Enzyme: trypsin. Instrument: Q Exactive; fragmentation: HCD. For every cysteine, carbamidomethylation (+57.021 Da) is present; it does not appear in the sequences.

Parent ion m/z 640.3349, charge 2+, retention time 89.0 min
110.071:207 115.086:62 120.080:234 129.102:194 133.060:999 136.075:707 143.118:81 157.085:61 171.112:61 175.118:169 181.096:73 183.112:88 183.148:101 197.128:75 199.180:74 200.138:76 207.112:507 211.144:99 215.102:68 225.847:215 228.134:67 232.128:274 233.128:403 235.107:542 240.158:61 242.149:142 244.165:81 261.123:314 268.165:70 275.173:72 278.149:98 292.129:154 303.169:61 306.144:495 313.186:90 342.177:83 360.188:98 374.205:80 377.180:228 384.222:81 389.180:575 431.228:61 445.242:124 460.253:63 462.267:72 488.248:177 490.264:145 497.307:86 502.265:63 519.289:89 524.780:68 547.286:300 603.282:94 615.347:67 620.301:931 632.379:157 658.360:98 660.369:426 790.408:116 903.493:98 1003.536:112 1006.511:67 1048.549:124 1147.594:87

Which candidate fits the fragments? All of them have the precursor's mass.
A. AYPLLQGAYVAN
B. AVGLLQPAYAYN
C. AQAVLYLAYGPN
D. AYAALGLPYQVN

Best fit: D
The matched b and y ions number 5 for A, 4 for B, 2 for C and 13 for D.

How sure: 99%
Ion assignments: 133.060 -> y1; 136.075 -> imm(Y); 143.118 -> int LG-CO; 171.112 -> int LG; 183.148 -> int LP-CO; 200.138 -> int QV-CO; 207.112 -> a2; 211.144 -> int LP; 215.102 -> y2-NH3; 228.134 -> int QV; 232.128 -> y2; 233.128 -> int PY-CO; 235.107 -> b2; 242.149 -> int ALG; 261.123 -> int PY; 268.165 -> int GLP; 278.149 -> a3; 292.129 -> int YQ; 306.144 -> b3; 313.186 -> int AALG; 342.177 -> y3-H2O; 360.188 -> y3; 374.205 -> int LPY; 377.180 -> b4; 389.180 -> int PYQ; 431.228 -> int GLPY; 462.267 -> a5; 488.248 -> int PYQV; 490.264 -> b5; 502.265 -> int LPYQ; 519.289 -> a6; 547.286 -> b6; 603.282 -> y5-NH3; 620.301 -> y5; 632.379 -> a7; 660.369 -> b7; 790.408 -> y7; 903.493 -> y8; 1048.549 -> b10